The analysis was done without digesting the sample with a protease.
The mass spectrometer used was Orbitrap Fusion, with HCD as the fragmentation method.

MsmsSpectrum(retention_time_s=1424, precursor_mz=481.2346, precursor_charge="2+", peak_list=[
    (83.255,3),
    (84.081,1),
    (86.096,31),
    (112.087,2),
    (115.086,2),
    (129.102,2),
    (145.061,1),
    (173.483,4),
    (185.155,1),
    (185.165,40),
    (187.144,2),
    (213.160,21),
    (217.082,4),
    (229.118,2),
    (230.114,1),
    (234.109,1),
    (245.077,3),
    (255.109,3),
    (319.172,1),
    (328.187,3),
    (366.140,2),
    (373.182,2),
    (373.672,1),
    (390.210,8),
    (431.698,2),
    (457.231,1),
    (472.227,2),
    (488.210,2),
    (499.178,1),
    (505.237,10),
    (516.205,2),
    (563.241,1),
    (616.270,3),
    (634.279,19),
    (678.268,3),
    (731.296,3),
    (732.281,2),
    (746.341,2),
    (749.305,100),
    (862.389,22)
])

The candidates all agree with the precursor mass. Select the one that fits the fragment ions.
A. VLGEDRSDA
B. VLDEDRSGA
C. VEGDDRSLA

Candidate B. Number of matched b and y ions: 5 for A, 10 for B and 3 for C.

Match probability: 0.99
Assignments:
- immonium L/I, 86.096
- immonium R-NH3, 112.087
- int. SG, 145.061
- a2, 185.165
- b2, 213.160
- int. DE-CO, 217.082
- int. LD, 229.118
- y3, 234.109
- int. DE, 245.077
- b3, 328.187
- y4-NH3, 373.182
- y4, 390.210
- y8^2+, 431.698
- b4, 457.231
- precursor-H2O^2+, 472.227
- y5-NH3, 488.210
- y5, 505.237
- int. DEDR, 516.205
- y6-H2O, 616.270
- y6, 634.279
- y7-H2O, 731.296
- y7-NH3, 732.281
- y7, 749.305
- y8, 862.389